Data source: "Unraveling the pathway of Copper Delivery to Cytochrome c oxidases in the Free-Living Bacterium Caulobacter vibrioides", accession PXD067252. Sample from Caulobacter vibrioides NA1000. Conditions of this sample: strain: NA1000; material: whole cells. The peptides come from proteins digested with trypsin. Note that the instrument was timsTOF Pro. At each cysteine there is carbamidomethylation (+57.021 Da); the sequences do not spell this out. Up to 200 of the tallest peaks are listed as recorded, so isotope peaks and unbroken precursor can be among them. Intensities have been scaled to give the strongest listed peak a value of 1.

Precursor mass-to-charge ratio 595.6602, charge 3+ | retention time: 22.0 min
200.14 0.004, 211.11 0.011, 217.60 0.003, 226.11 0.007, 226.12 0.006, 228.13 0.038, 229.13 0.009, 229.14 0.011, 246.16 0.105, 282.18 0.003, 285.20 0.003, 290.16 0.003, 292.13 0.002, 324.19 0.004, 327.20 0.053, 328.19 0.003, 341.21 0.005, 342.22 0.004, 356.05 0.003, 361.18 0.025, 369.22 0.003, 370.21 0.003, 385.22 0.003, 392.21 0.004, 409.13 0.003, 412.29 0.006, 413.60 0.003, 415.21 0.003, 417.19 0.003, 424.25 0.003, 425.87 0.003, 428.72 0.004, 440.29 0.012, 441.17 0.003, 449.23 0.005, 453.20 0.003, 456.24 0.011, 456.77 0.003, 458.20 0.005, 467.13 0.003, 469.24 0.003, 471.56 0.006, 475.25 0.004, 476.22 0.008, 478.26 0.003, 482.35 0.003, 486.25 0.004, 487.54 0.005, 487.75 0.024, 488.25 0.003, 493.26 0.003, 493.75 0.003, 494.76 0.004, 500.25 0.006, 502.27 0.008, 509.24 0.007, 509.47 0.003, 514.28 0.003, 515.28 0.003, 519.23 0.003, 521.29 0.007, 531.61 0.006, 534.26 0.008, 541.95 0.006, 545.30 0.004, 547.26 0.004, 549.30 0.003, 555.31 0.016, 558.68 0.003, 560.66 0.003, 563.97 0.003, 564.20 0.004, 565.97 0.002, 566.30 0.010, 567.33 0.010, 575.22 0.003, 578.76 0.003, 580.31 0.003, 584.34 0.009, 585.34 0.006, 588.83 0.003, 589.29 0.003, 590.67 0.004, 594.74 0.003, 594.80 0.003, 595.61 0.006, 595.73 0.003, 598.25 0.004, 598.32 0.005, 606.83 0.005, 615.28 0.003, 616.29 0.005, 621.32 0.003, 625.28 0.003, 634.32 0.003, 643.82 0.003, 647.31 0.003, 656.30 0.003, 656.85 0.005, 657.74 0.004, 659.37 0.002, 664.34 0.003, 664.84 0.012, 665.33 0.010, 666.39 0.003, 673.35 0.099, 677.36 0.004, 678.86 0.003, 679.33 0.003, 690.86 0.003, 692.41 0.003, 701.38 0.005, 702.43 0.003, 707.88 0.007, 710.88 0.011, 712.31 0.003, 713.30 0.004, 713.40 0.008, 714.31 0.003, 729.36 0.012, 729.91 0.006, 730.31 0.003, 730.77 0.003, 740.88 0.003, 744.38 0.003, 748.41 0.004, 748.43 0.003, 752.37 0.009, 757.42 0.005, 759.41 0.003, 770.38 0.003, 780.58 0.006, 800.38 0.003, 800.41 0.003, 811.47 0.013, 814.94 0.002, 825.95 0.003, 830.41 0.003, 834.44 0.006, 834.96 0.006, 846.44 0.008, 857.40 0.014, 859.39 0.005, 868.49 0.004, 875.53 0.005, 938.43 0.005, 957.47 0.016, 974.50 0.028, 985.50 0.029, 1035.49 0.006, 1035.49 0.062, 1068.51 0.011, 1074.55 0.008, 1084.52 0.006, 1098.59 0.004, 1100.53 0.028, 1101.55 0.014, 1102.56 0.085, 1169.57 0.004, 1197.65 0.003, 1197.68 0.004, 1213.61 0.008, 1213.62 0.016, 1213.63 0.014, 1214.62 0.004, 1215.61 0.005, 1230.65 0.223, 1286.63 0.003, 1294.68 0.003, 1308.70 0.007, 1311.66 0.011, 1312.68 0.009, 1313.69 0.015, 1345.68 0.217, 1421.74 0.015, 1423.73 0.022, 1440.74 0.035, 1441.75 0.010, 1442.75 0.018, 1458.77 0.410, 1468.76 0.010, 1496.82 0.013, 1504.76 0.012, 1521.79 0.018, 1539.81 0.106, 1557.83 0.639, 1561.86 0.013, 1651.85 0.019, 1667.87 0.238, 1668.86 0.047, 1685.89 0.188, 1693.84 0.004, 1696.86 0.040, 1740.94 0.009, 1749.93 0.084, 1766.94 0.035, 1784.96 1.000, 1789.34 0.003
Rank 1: VQVLDKQGATIRDDAR (0.99)
Modified residues: none
Calculated monoisotopic mass: 1783.9541 Da
Error: +2.6 ppm
Share of listed intensity explained: 77%
Bonds covered: 11 of 15
Order taken from the database: T10-D13, A15-R16
Annotated peaks: 200.14 a2 | 211.11 b2-NH3 | 228.13 b2 | 229.13 y2-NH3 | 229.14 b2 iso1 | 246.16 y2 | 327.20 b3 | 328.19 int VLD | 361.18 y3 | 385.22 int IRD | 412.29 a4 | 415.21 y7-NH3^2 | 440.29 b4 | 458.20 y4-H2O | 487.75 y9^2 | 500.25 int IRDD | 606.83 y11-H2O^2 | 615.28 y5-NH3 | 664.34 y12-H2O^2 | 666.39 b6-NH3 | 673.35 y12^2 | 811.47 b7 | 834.44 y15-H2O^2 | 846.44 y7 | 868.49 b8 | 957.47 y9-NH3 | 974.50 y9 | 1102.56 y10 | 1213.63 y11-NH3 | 1230.65 y11 | 1345.68 y12 | 1440.74 y13-H2O | 1441.75 y13-H2O iso1 | 1458.77 y13 | 1521.79 b14-H2O | 1539.81 b14 | 1557.83 y14 | 1667.87 y15-H2O | 1668.86 y15-H2O iso1 | 1685.89 y15 | 1784.96 precursor
Another precursor seems to contribute: GVPGESYNVGGR [z=2] - 502.27 y5 | 752.37 y7 | 938.43 y9 | 1035.49 y10